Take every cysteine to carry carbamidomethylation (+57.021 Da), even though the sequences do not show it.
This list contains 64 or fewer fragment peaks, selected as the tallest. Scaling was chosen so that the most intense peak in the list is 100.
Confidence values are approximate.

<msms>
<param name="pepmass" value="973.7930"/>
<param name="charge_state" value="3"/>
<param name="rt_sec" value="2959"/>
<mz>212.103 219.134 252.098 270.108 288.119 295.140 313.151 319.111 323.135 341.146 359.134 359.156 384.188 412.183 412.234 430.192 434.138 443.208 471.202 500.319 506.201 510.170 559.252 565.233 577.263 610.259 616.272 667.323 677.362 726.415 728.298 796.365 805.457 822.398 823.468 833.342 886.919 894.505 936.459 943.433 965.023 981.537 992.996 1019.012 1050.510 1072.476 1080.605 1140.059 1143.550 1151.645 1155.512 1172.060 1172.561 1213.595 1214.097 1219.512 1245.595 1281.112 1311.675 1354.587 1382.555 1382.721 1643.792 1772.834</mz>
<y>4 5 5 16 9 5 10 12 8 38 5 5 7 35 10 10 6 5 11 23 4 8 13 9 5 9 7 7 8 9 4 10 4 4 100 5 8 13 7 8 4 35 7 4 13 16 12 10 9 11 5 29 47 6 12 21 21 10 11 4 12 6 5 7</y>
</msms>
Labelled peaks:
* 270.108 = b3-H2O
* 288.119 = b3
* 341.146 = b4-H2O
* 359.134 = int GWD
* 359.156 = b4
* 412.183 = b5-H2O
* 412.234 = y7^2
* 430.192 = b5
* 500.319 = y4
* 506.201 = int FGWD
* 559.252 = b6-H2O
* 577.263 = b6
* 616.272 = b7-H2O
* 677.362 = int PPEPQK
* 726.415 = y6
* 805.457 = y7-H2O
* 822.398 = y15^2
* 823.468 = y7
* 886.919 = y16^2
* 894.505 = y8
* 936.459 = y17^2
* 981.537 = y9
* 992.996 = y18^2
* 1050.510 = y19^2
* 1080.605 = y10
* 1140.059 = y21-CH4SO^2
* 1143.550 = y20^2
* 1151.645 = y11
* 1172.060 = y21^2
* 1172.561 = y21^2 M+1
* 1213.595 = y22-CH4SO^2
* 1214.097 = y22-CH4SO^2 M+1
* 1245.595 = y22^2
* 1281.112 = y23^2
* 1311.675 = y12
* 1382.721 = y13
* 1643.792 = y15
* 1772.834 = y16
Peptide: EGTAAFGWDLVENM(+15.99)ACAVSAPPEPQKK
Confidence: high
Modified residues: oxidation on M14
Elemental formula: C127H195N33O42S2
Mass error: -0.2 ppm
Share of listed intensity explained: 74%
Cleavages seen: 19 of 26

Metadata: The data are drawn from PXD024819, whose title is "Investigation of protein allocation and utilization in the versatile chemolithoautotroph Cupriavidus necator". The specimen is from Cupriavidus necator H16. Experimental condition: strain: H16 (DSM 428); genome: GCA_000009285.2; material: whole cells; setting: chemostat steady state; medium: minimal medium, ammonium limitation (fructose carbon source); dilution rate: 0.25 per hour. The peptides come from proteins digested with trypsin. Fragmentation was carried out by HCD, with Q Exactive HF as the instrument.